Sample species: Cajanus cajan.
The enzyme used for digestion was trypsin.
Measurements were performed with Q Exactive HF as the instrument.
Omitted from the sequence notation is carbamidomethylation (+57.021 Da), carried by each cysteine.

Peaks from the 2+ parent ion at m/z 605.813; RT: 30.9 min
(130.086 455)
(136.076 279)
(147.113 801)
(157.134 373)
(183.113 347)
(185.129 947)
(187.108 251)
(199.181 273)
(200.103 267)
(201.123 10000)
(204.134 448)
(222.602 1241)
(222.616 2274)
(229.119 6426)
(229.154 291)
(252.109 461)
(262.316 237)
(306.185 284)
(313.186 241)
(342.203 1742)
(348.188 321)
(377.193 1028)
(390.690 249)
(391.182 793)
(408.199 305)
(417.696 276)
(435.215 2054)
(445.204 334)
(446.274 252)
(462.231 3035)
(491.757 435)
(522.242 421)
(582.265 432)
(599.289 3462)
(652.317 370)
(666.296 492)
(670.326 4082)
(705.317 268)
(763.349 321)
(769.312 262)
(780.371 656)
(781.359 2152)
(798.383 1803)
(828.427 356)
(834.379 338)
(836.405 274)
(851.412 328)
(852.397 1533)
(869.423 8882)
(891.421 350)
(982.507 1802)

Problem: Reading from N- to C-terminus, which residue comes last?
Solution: Lysine, K.

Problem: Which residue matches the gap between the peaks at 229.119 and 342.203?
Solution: The gap is 113.084, which matches leucine or isoleucine (L/I), residue mass 113.084.

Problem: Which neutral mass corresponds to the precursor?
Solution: Using (m/z − 1.00728) × 2, the mass is 1209.611 Da.

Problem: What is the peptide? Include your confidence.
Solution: DLIAQAHNGSGK, confident, 99%

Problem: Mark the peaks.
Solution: y1-NH3 130.09; y1 147.11; internal-IA-CO 157.13; internal-IA 185.13; y2-NH3 187.11; internal-AQ 200.10; a2 201.12; y2 204.13; b2 229.12; internal-HN 252.11; internal-IAQ 313.19; b3 342.20; y4 348.19; y8-H2O++ 390.69; y8-NH3++ 391.18; internal-AQAH 408.20; y9++ 435.22; y5-NH3 445.20; y5 462.23; y10++ 491.76; y6-NH3 582.27; y6 599.29; y7-H2O 652.32; y7 670.33; y8-H2O 780.37; y8-NH3 781.36; y8 798.38; y9-H2O 851.41; y9-NH3 852.40; y9 869.42; y10 982.51

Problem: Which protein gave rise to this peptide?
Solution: RNA helicase (KK1_038376, A0A151RCB2), residues 122 to 133.

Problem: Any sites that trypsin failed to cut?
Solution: No missed cleavages.

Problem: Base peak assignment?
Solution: m/z 201.123: a2, the first 2 residues (DL), charge 1+, minus CO.

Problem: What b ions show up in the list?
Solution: b2 and b3.